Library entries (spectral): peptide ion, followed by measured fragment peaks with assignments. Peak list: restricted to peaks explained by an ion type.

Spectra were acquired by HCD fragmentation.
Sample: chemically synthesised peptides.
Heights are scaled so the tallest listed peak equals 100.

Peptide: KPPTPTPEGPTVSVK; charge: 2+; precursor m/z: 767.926
<peaks>
[129.102,28] (y1-18)
[130.086,6] (y1-17)
[147.113,14] (y1)
[171.112,4] (internal-PT-28)
[195.113,3] (internal-PP)
[199.107,5] (internal-PT)
[208.144,6] (b2-18)
[226.154,12] (b2)
[246.181,8] (y2)
[296.160,10] (internal-PPT)
[305.196,4] (b3-18)
[333.213,13] (y3)
[424.255,6] (b4)
[457.251,4] (y9(2+))
[494.263,3] (internal-PPTPT)
[543.285,3] (b11-18(2+))
[556.305,4] (y11(2+))
[581.292,4] (internal-PEGPTV)
[655.355,3] (y13(2+))
[687.400,8] (y7)
[694.875,7] (b14(2+))
[703.879,100] (y14(2+))
[758.926,12] (prec-18(2+))
[848.444,4] (b8)
[913.498,18] (y9)
[1111.599,24] (y11)
[1202.637,4] (b12)
[1212.642,6] (y12)
[1309.699,26] (y13)
[1388.738,4] (b14)
</peaks>
Chance of being right: 99%

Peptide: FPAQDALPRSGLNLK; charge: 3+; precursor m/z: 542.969
<peaks>
[120.081,100] (imm. F)
[129.102,38] (y1-18)
[130.086,26] (y1-17)
[141.102,32] (internal-PA-28)
[147.113,40] (y1)
[169.097,22] (internal-PA)
[183.149,19] (internal-LP-28)
[200.103,13] (internal-AQ)
[211.144,15] (internal-LP)
[217.133,22] (a2)
[244.092,8] (internal-QD)
[245.129,14] (b2)
[260.196,15] (y2)
[297.155,14] (internal-PAQ)
[315.130,22] (internal-AQD)
[386.165,8] (internal-AQDA)
[412.182,13] (internal-PAQD)
[442.768,13] (y8(2+))
[493.947,17] (y14(3+))
[534.829,22] (y10(2+))
[592.343,18] (y11(2+))
[625.341,20] (internal-PRSGLN)
[647.860,24] (y12-17(2+))
[656.372,26] (y12(2+))
[691.890,53] (y13(2+))
[740.415,9] (y14(2+))
[867.504,15] (y8-17)
[884.530,46] (y8)
[997.615,9] (y9)
[1068.651,11] (y10)
[1183.677,18] (y11)
</peaks>
Chance of being right: 99%